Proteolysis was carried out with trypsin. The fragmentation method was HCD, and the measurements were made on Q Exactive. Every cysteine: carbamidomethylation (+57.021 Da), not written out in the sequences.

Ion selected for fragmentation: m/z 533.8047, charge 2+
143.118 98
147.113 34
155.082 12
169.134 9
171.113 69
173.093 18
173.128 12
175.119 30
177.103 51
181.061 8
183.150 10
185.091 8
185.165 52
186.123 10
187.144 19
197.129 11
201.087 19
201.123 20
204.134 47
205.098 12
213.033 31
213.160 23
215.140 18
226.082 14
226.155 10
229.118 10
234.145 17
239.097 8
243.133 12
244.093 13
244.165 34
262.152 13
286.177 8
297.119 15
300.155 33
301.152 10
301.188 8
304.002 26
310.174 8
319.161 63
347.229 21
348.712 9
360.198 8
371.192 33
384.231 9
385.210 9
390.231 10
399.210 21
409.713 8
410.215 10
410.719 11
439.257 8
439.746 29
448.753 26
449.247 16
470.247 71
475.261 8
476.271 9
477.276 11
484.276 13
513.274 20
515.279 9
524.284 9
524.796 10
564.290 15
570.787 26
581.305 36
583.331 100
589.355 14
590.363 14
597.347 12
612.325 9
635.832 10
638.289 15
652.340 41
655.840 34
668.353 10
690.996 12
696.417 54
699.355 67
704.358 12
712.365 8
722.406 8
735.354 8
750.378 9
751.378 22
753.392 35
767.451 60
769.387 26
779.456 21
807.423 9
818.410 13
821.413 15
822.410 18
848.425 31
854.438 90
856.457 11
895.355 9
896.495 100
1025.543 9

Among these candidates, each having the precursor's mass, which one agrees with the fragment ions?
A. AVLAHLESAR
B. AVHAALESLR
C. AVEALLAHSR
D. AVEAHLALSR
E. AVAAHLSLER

C
For the b and y ions, the match counts are 5 for A, 4 for B, 15 for C, 11 for D and 4 for E.

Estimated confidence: 0.99
Marked peaks: 143.118 a2, 171.113 b2, 175.119 y1, 262.152 y2, 300.155 b3, 348.712 y6 2+, 371.192 b4, 384.231 y7 2+, 399.210 y3, 439.746 y8-H2O 2+, 448.753 y8 2+, 470.247 y4, 484.276 b5, 524.796 precursor-H2O 2+, 583.331 y5, 696.417 y6, 767.451 y7, 896.495 y8